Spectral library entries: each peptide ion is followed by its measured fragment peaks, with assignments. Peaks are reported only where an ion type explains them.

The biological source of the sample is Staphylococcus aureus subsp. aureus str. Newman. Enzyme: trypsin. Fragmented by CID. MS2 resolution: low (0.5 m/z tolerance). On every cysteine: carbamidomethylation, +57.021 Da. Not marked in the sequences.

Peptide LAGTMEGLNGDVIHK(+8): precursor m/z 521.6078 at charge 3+
[157.1, 2.0] (a2)
[185.0, 5.6] (b2)
[545.3, 2.4] (y10++)
[610.8, 13.8] (y11++)
[660.3, 1.9] (b7)
[661.4, 3.7] (y12++)
[680.8, 16.2] (y13-H2O++)
[689.8, 100.0] (y13++)
[725.3, 24.9] (y14++)
[790.6, 2.5] (y7)
Estimated confidence: secure, 99%